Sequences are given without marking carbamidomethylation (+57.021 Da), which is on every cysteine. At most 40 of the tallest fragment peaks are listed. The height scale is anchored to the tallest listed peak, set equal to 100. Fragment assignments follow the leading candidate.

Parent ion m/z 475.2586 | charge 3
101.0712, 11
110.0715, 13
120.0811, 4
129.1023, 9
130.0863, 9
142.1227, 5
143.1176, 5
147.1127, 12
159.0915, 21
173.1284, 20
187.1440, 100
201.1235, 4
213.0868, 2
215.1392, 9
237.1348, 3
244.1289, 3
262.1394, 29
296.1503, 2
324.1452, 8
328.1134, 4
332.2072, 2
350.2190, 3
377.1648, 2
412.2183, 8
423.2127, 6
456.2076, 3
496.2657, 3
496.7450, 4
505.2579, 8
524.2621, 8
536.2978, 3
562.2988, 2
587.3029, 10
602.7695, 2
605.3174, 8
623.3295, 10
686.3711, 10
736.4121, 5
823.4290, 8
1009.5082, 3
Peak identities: a2 at 187.14, y2 at 262.14, immonium W at 159.09, int(IS-CO) at 173.13, immonium H at 110.07, y1 at 147.11, y5 at 587.30, y6 at 686.37, y1-H2O at 129.10, b2 at 215.14, y1-NH3 at 130.09, int(WH) at 324.15, int(SIWH) at 524.26, y8(2+) at 505.26, y10(2+) at 605.32, y7(2+) at 412.22, y7 at 823.43, int(WHV) at 423.21, int(IS) at 201.12, y8-NH3(2+) at 496.75, int(PDD) at 328.11, int(HV) at 237.13, int(IWHV) at 536.30, y8 at 1009.51, int(HVL) at 350.22, y4-H2O at 456.21, y2-H2O at 244.13, int(PD) at 213.09, int(WH-CO) at 296.15, y3 at 377.16
Proposed sequence: TISIWHVLPDDK
Assignment confidence: 99%
Mods: none
Elemental formula: C66H102N16O19
Monoisotopic mass: 1422.7507 Da
Precursor mass error: +2.3 ppm
Share of listed intensity explained: 87%
Cleavages seen: 8 of 11
Species: Homo sapiens

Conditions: Origin (species): Homo sapiens. The sample: tag: FLAG. The digest was prepared with trypsin. The spectra were recorded with HCD fragmentation.